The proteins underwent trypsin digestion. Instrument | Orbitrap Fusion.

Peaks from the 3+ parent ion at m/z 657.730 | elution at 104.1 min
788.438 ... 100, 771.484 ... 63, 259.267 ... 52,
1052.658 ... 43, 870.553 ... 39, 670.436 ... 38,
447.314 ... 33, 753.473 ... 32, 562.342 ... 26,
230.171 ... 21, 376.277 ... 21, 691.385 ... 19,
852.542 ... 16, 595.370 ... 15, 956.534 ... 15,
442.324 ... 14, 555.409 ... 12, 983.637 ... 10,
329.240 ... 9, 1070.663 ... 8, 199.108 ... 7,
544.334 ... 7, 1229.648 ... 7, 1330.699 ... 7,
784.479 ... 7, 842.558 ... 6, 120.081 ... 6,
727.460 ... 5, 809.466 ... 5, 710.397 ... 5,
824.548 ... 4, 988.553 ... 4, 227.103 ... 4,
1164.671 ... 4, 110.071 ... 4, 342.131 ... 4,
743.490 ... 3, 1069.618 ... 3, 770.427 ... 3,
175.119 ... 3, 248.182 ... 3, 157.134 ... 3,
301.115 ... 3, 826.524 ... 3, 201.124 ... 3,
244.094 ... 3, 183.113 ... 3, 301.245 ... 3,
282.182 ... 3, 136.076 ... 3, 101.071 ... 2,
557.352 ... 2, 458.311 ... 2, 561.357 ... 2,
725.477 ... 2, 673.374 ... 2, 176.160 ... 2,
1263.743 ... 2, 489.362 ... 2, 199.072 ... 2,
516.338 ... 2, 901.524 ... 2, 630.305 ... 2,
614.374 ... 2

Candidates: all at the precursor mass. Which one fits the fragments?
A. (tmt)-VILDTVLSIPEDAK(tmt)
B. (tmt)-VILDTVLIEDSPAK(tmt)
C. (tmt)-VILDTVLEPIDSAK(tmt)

Answer: A
Matched b and y ions: 15 for A, 10 for B and 10 for C.

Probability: 99%
Peak assignments: 376.277 (y1); 447.314 (y2); 562.342 (y3); 691.385 (y4); 788.438 (y5); 901.524 (y6); 988.553 (y7); 329.240 (b1); 442.324 (b2); 555.409 (b3); 670.436 (b4); 771.484 (b5); 870.553 (b6); 983.637 (b7); 1070.663 (b8); 544.334 (y3-H2O); 673.374 (y4-H2O); 770.427 (y5-H2O); 753.473 (b5-H2O); 852.542 (b6-H2O); 1052.658 (b8-H2O); 301.245 (a1); 743.490 (a5); 842.558 (a6); 183.113 (int(TV-H2O)); 199.108 (int(PE-CO)); 201.124 (int(TV)); 227.103 (int(PE)); 342.131 (int(PED)); 230.171 (cleaved tag)